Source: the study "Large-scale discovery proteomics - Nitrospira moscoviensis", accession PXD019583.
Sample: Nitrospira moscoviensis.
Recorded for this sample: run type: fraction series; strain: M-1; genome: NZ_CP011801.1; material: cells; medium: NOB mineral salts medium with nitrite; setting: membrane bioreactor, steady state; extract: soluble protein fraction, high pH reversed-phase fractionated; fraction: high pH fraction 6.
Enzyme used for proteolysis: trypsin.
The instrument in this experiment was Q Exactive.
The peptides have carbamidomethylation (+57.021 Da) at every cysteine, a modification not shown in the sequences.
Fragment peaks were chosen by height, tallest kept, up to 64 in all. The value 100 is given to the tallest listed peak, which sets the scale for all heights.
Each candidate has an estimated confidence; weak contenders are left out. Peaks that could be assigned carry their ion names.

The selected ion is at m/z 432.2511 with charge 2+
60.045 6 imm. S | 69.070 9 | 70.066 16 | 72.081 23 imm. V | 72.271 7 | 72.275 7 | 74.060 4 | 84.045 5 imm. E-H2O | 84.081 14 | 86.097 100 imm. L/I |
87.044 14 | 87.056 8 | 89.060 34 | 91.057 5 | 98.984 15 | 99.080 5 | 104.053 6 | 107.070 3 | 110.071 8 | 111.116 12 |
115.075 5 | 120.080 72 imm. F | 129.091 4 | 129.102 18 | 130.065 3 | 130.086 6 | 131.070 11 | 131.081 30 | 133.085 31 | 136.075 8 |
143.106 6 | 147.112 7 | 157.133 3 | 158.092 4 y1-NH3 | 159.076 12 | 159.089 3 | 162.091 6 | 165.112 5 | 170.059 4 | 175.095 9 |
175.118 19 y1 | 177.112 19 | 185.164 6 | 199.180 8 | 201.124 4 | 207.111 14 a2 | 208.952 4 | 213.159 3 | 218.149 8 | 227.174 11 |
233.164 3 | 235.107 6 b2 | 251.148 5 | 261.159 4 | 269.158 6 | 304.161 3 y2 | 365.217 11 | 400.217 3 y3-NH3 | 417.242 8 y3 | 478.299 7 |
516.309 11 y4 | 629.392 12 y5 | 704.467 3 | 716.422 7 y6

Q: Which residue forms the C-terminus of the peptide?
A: Arginine [R].

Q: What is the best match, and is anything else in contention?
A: FSLVLER (0.99)

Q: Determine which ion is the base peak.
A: Peak at m/z 86.097, assigned imm. L/I: the immonium ion of leucine or isoleucine.

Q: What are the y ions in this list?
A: y1, y2, y3, y4, y5 and y6.